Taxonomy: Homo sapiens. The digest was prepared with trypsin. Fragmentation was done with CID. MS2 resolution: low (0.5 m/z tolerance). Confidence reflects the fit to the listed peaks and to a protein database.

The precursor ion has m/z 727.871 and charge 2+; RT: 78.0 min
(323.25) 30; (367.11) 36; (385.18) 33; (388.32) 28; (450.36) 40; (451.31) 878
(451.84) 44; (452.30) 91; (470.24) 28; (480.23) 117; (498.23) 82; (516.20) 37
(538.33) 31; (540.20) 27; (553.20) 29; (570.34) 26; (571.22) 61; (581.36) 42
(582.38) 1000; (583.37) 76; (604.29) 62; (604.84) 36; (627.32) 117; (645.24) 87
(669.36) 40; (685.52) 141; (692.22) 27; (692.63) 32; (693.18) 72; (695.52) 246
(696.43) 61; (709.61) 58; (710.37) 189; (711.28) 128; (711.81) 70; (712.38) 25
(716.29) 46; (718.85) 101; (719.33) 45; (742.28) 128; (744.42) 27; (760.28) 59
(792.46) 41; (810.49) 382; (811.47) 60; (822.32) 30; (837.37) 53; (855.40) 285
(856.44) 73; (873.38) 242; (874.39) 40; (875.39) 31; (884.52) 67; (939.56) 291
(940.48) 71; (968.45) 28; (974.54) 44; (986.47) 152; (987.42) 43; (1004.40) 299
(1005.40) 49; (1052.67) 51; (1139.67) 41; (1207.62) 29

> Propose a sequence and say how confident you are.
EGESLEDLMK(+304.21)
Probability: 0.99

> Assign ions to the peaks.
| m/z | ion |
|---|---|
| 385.18 | b4-H2O |
| 451.31 | y1 |
| 470.24 | y5²⁺ |
| 498.23 | b5-H2O |
| 516.20 | b5 |
| 570.34 | y7²⁺ |
| 582.38 | y2 |
| 583.37 | y2 M+1 |
| 627.32 | b6-H2O |
| 645.24 | b6 |
| 695.52 | y3 |
| 696.43 | y3 M+1 |
| 718.85 | prec-H2O²⁺ |
| 742.28 | b7-H2O |
| 760.28 | b7 |
| 792.46 | y4-H2O |
| 810.49 | y4 |
| 811.47 | y4 M+1 |
| 855.40 | b8-H2O |
| 856.44 | b8-H2O M+1 |
| 873.38 | b8 |
| 874.39 | b8 M+1 |
| 939.56 | y5 |
| 940.48 | y5 M+1 |
| 986.47 | b9-H2O |
| 987.42 | b9-H2O M+1 |
| 1004.40 | b9 |
| 1005.40 | b9 M+1 |
| 1052.67 | y6 |
| 1139.67 | y7 |